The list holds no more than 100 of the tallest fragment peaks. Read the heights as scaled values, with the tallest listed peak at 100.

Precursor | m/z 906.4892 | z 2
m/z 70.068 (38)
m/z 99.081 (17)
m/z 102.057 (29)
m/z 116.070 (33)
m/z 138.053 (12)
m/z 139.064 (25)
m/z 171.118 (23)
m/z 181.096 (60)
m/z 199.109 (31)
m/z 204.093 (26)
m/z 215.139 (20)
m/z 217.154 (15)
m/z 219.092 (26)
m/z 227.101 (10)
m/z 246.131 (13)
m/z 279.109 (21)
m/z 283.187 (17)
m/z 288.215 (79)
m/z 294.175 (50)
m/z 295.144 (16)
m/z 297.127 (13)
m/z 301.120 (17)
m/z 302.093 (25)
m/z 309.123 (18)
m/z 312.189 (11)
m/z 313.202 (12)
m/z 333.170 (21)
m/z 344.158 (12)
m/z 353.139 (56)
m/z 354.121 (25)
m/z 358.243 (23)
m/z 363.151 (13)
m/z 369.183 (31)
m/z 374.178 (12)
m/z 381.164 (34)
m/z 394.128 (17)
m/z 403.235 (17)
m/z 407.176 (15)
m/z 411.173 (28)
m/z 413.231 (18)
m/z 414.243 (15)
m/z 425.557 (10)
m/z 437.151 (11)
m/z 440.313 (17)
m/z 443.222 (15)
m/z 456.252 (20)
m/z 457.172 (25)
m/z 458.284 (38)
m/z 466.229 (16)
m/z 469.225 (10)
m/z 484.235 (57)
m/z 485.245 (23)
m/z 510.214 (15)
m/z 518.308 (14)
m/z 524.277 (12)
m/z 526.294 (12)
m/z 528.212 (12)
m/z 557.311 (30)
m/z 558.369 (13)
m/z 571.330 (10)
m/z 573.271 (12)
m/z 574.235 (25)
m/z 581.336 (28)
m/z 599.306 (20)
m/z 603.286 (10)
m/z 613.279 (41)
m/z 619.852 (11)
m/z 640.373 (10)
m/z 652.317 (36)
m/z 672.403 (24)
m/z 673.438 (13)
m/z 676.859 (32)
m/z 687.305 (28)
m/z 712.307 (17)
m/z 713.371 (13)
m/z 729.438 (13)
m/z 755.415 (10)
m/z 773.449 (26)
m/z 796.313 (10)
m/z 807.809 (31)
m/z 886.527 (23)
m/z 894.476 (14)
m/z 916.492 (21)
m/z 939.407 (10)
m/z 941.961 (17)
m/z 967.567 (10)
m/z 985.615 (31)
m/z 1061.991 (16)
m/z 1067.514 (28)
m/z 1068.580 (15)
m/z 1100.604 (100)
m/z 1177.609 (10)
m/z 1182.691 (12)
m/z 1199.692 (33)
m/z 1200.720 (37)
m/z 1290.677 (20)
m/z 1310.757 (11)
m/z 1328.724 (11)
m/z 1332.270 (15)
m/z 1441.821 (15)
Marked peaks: 1100.604 (y10), 484.235 (b5), 353.139 (b4-H2O), 294.175 (int(PTL-H2O)), 613.279 (b6), 1199.692 (y11), 985.615 (y9), 102.057 (immonium E), 773.449 (y7), 672.403 (y6), 485.245 (b5 iso1), 886.527 (y8), 466.229 (b5-H2O), 1441.821 (y13), 1182.691 (y11-NH3), 312.189 (int(PTL)), 1328.724 (y12), 967.567 (y9-H2O)
Peptide call: GDPTLEVDVITDVGLLR
Reliability: 0.99
Modifications: none | Calculated mass: 1810.9676 Da | Share of listed intensity explained: 26% | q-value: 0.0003 | Protein match: Enolase (102655754, A0A7M7LR35) | Location: 16-32

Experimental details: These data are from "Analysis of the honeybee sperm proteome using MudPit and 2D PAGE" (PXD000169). The sample is from Apis mellifera. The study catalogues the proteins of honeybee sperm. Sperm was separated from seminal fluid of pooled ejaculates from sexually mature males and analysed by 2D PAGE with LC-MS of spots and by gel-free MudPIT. Experimental condition: material: sperm; time: adult male, 2-3 weeks after emergence; method: MudPIT, strong cation exchange then C18, Agilent QTOF. Enzyme: trypsin.